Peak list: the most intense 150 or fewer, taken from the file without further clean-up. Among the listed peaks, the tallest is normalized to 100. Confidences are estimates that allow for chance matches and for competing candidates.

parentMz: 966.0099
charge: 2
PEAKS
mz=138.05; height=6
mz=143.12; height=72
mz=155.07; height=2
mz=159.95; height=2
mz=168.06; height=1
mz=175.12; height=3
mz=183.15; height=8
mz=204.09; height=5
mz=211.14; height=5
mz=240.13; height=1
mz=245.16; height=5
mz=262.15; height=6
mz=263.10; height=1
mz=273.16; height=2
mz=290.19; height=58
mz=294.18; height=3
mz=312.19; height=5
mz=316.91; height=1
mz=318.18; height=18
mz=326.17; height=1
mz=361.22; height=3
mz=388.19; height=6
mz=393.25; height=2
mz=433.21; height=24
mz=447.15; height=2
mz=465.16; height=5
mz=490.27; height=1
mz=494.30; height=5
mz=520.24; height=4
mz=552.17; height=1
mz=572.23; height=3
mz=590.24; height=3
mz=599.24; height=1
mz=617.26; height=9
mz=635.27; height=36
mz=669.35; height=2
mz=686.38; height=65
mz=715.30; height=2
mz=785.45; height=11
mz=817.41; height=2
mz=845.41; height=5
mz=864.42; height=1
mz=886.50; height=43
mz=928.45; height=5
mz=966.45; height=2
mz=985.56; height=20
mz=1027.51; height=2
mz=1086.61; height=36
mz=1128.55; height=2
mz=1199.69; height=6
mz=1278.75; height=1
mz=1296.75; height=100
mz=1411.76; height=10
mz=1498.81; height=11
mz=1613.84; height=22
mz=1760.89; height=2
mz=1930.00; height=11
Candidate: [Carbamidomethyl]-LFDSDPITVTVPVEVSR 0.75; or something else 0.25
What each peak is: 143.12 is a1, 175.12 is y1, 183.15 is PI-CO internal, 211.14 is PI internal, 262.15 is y2, 263.10 is FD internal, 290.19 is a2, 294.18 is PIT-H2O internal, 312.19 is PIT internal, 318.18 is b2, 326.17 is DPI internal, 361.22 is y3, 433.21 is b3, 465.16 is FDSD internal, 520.24 is b4, 617.26 is b5-H2O, 635.27 is b5, 669.35 is y6-NH3, 686.38 is y6, 785.45 is y7, 817.41 is a7, 845.41 is b7, 886.50 is y8, 928.45 is b8-H2O, 985.56 is y9, 1027.51 is b9-H2O, 1086.61 is y10, 1128.55 is b10-H2O, 1199.69 is y11, 1278.75 is y12-H2O, 1296.75 is y12, 1498.81 is y14, 1613.84 is y15

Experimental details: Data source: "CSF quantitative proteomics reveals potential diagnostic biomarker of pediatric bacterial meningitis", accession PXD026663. The sample originates from Homo sapiens. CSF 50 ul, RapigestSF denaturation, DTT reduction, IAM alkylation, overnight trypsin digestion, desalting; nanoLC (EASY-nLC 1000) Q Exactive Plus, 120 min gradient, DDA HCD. Conditions of this sample: material: cerebrospinal fluid. The peptides come from proteins digested with trypsin. Note that fragments of known charge are reported as if singly charged.